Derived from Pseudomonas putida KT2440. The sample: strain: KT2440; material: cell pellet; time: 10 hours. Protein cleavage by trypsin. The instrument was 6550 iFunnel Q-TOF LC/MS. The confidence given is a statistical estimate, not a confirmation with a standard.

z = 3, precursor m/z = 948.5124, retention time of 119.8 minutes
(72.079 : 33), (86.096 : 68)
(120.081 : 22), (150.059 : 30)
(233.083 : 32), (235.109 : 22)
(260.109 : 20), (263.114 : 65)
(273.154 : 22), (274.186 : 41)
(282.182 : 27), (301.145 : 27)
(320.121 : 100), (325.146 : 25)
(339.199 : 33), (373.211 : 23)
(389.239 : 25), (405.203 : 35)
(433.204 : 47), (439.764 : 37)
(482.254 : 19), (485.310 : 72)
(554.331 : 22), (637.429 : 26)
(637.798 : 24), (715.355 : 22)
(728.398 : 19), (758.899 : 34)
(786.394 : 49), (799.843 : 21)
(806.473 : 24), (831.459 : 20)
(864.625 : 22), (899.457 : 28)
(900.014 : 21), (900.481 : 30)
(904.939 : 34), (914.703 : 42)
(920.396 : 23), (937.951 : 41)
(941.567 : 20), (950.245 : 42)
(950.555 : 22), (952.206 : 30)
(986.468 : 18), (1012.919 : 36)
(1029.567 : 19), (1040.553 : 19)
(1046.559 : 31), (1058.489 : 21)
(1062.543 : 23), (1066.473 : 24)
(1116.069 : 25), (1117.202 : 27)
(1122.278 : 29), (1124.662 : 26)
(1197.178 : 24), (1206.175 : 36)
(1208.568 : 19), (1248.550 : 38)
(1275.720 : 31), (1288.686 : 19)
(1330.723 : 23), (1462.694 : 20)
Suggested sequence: DFGIPVVSIVSLTQVLEFLADDPQLK
P(correct): 0.90
Calculated monoisotopic mass: 2842.5368 Da
Error: -7.5 ppm
Bonds covered: 8 of 25
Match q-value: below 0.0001
Source protein: Orotate phosphoribosyltransferase (pyrE, Q88C92)
Protein positions: 173-198
Taxon: Pseudomonas putida
Measured neutral mass: 2842.515 Da
Peak assignments:
72.08  immonium V
86.10  immonium L/I
120.08  immonium F
235.11  a2
320.12  b3
433.20  b4
485.31  y4
715.36  y6
728.40  b7
786.39  y7
900.48  y16-NH3++
1046.56  y9
1197.18  y22-H2O++
1206.18  y22++
1288.69  y11